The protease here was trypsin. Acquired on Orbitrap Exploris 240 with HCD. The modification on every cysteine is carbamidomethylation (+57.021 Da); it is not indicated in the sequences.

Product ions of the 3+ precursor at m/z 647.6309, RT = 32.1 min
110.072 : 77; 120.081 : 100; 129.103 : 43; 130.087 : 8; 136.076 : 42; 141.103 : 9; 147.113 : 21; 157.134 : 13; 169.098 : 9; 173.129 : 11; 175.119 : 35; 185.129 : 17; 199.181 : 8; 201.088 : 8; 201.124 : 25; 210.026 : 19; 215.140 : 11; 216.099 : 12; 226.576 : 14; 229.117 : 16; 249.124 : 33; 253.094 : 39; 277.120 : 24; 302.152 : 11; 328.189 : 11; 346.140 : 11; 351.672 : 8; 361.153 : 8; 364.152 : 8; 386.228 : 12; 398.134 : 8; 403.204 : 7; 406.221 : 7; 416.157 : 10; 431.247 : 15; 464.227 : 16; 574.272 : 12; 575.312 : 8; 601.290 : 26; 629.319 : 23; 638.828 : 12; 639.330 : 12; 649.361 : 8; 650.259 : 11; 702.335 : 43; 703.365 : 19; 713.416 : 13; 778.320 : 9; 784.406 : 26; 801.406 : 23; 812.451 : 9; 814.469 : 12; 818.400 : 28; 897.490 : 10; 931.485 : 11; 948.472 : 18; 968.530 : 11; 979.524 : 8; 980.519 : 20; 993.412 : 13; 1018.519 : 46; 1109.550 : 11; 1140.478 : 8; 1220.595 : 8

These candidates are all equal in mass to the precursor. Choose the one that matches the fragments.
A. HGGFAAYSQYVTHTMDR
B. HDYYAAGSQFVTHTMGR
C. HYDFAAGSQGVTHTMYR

B fits best.

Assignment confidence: confident, 99%
Identified fragments: {"imm(H)": 110.07, "imm(F)": 120.08, "imm(Y)": 136.08, "VT-CO internal": 173.13, "y1": 175.12, "VT internal": 201.12, "SQ internal": 216.10, "b2": 253.09, "y6^2+": 351.67, "b6^2+": 361.15, "b3": 416.16, "y4": 464.23, "y5": 601.29, "b5": 650.26, "y6": 702.34, "b7": 778.32, "y7": 801.41, "y8": 948.47, "b9": 993.41, "b10": 1140.48, "y11": 1220.60}